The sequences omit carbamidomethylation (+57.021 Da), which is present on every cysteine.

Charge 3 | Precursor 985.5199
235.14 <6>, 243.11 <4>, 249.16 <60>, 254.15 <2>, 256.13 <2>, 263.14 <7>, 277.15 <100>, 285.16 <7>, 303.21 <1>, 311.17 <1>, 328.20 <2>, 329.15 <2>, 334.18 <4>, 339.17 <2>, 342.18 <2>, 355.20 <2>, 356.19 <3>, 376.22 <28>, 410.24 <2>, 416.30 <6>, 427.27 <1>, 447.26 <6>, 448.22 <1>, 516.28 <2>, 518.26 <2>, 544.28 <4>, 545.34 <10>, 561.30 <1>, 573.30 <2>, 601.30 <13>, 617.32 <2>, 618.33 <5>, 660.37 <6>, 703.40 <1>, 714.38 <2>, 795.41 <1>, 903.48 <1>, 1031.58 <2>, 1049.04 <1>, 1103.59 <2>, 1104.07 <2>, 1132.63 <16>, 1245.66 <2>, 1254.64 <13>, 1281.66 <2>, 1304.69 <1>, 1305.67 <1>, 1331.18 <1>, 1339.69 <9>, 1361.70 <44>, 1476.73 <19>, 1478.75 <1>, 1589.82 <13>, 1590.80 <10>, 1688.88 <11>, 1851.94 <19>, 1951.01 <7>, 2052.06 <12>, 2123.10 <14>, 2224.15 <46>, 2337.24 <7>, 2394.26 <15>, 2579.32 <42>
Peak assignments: 303.21 = y2 +RK | 416.30 = y3 +I | 545.34 = y4 +E | 660.37 = y5 +D | 1031.58 = y9 | 1132.63 = y10 +T | 1304.69 = y12 +GD | 1361.70 = y13 +G | 1476.73 = y14 +D | 1589.82 = y15 +I | 795.41 = y15++ | 1688.88 = y16 +V | 1851.94 = y17 +Y | 1951.01 = y18 +V | 2052.06 = y19 +T | 2123.10 = y20 +A | 2224.15 = y21 +T | 2337.24 = y22 +I | 2394.26 = y23 +G | 1254.64 = y24++ +N | 2579.32 = y25 +A | 1339.69 = y26++ +V | 277.15 = b2 +IY | 376.22 = b3 +V | 447.26 = b4 +A | 561.30 = b5 +N | 618.33 = b6 +G | 903.48 = b9 +ITA | 1104.07 = y21-NH3++ | 1245.66 = y24-H2O++ | 1281.66 = y25-NH3++ | 1331.18 = y26-NH3++ | 544.28 = b5-NH3 | 601.30 = b6-NH3 | 714.38 = b7-NH3 | 249.16 = a2 | 235.14 = internal-YV-CO | 243.11 = internal-ANG | 263.14 = internal-YV | 285.16 = internal-VAN | 334.18 = internal-YVA | 342.18 = internal-VANG | 356.19 = internal-ANGI | 448.22 = internal-YVAN
Plausible peptides:
1) IYVANGITATVYVIDGGDTGSKVDEIRK | 0.99
PTMs: none
Formula: C130H212N34O44
Theoretical neutral mass: 2953.5397 Da
Precursor error: -0.6 ppm
Matched intensity: 93%
Cleavages seen: 21 of 27
From protein: 40-residue YVTN family beta-propeller repeat protein (NVIE_012200, A0A060HIV7)
Location: 300-327
Protein's organism: Nitrososphaera viennensis
Neutral mass: 2953.538 Da
Residues the ladder does not order: I1-Y2, G17-D18, G20-V23, R27-K28

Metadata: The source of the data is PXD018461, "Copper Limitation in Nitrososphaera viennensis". Sample origin: Nitrososphaera viennensis EN76. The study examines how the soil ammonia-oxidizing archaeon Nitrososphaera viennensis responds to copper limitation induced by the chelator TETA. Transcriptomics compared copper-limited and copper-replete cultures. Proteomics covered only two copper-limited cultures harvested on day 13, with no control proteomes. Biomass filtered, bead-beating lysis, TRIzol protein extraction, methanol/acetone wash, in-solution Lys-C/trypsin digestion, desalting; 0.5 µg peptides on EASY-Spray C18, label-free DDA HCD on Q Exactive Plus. Conditions of this sample: strain: EN76; material: cells; treatment: copper limitation (TETA chelator); time: 13 days; extract: TRIzol protein extract. The proteins had been digested by trypsin. Spectra were acquired on Q Exactive Plus. Fragment m/z values are singly charged equivalents where a charge could be assigned, and as recorded otherwise.